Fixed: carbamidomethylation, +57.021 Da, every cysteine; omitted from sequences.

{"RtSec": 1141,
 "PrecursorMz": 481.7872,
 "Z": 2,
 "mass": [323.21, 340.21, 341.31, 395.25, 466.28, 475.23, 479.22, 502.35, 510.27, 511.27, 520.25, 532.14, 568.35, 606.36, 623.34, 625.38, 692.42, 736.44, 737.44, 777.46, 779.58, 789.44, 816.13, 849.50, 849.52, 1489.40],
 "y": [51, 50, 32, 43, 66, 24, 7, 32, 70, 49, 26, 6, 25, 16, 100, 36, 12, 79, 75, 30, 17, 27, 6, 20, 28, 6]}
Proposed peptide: LLLLN[Deamidated]GYR
Confidence: 99%
Modifications: deamidation on N5; Theoretical neutral mass: 961.5597 Da; Error: +0.2 ppm; Intensity explained: 48%; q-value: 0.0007; Protein match: Adenylate cyclase (CYR1, P08678); Residues: 745-752; Species: Saccharomyces cerevisiae; Precursor neutral mass: 961.560 Da
Peak labels: 340.21 b3, 395.25 y3, 510.27 y4, 568.35 b5, 606.36 y5-NH3, 623.34 y5, 625.38 b6, 736.44 y6, 849.52 y7

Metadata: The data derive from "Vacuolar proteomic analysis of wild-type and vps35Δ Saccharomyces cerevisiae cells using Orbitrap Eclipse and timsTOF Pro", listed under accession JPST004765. Biological source: Saccharomyces cerevisiae. The sample: strain: BY4741; material: isolated vacuoles; genotype: vps35 deletion; time: stationary phase. The protease here was trypsin. Low-resolution MS/MS; allow 0.5 m/z on fragment masses.